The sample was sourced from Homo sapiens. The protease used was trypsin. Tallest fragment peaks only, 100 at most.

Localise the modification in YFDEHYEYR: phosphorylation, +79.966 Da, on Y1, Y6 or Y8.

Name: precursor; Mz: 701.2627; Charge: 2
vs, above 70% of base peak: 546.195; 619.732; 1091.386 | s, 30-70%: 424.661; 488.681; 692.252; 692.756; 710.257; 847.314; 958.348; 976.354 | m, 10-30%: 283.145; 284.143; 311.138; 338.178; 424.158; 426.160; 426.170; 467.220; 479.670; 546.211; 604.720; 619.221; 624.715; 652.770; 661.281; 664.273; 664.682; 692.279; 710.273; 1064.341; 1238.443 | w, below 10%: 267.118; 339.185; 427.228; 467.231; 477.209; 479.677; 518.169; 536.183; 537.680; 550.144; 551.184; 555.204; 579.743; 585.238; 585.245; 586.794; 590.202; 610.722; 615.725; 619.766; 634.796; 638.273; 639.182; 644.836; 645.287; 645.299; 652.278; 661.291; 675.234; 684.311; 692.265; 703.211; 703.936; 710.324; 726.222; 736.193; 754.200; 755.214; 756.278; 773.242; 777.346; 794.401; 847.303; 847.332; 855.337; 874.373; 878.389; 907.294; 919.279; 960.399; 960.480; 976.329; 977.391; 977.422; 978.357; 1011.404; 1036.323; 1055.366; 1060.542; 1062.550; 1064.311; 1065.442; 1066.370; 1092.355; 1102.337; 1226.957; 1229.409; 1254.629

The modification resides on Y6; written in full, YFDEHY[Phospho]EYR. The fragment evidence, y2 at 338.178, y3 at 467.220 and b7 at 1064.341, agrees with Y6 but not with Y8. The observation of y7^2 at 546.195, y8^2 at 619.732 and y7 at 1091.386 is consistent with Y6 and inconsistent with Y1.

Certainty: confident, 98%
Peak identities:
* 338.18 = y2 +YR
* 467.22 = y3 +E
* 710.26 = y4 +Y[Phospho]
* 847.31 = y5 +H
* 424.16 = y5^2
* 976.35 = y6 +E
* 488.68 = y6^2
* 1091.39 = y7 +D
* 546.20 = y7^2
* 1238.44 = y8 +F
* 619.73 = y8^2
* 311.14 = b2 +YF
* 426.17 = b3 +D
* 555.20 = b4 +E
* 692.27 = b5 +H
* 1064.34 = b7 +Y[Phospho]E
* 958.35 = y6-H2O
* 479.68 = y6-H2O^2
* 537.68 = y7-NH3^2
* 610.72 = y8-H2O^2
* 283.15 = a2
* 664.27 = a5
* 652.28 = p-H3PO4^2
* 692.25 = p-H2O^2
* 692.76 = p-NH3^2
* 639.18 = int EHY[Phospho]E